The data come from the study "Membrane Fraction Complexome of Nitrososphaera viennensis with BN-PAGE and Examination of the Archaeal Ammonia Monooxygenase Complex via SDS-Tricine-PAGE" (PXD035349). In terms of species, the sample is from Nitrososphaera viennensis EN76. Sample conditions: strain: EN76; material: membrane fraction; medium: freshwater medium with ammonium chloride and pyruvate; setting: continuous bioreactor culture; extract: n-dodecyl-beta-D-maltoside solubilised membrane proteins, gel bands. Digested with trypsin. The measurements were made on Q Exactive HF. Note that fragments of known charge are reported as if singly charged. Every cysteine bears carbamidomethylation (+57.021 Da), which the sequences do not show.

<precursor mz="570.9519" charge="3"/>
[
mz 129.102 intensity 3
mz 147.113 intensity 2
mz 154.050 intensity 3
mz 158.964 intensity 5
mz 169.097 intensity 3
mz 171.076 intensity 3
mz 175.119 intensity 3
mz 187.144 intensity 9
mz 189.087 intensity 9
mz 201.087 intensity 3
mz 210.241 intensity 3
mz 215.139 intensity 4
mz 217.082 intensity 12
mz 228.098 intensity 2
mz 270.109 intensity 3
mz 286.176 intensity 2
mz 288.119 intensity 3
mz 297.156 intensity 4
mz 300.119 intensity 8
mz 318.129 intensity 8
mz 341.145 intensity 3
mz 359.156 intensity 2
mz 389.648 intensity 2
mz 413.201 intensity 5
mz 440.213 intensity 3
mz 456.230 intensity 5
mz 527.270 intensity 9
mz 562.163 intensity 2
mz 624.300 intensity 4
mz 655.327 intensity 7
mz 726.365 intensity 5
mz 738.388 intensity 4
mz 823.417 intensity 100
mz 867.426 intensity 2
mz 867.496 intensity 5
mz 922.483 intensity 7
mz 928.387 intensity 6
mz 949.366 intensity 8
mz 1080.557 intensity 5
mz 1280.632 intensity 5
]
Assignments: 169.10 = internal PA; 175.12 = y(1); 187.14 = internal TL-28; 189.09 = a(2); 201.09 = internal AE; 215.14 = internal TL; 217.08 = b(2); 270.11 = internal EGT-18; 286.18 = internal TLA; 288.12 = internal EGT; 297.16 = internal PAQ; 300.12 = b(3)-18; 318.13 = b(3); 359.16 = internal AEGT; 413.20 = b(4)-18; 456.23 = y(4); 527.27 = y(5); 655.33 = y(6); 726.37 = y(7); 823.42 = y(8); 922.48 = y(9); 1080.56 = y(11); 1280.63 = y(13)
Peptide: SETLAEGTVPAQAGSHR
Est. probability: 99%
Mods: none | Elemental formula: C70H115N23O27 | Precursor error: +0.3 ppm | Explained intensity: 78% | Bond coverage: 11 of 16 | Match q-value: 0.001 | Protein's organism: Nitrososphaera viennensis | Order not shown by the fragments: S1-E2, A5-E6, G7-T8, G14-H16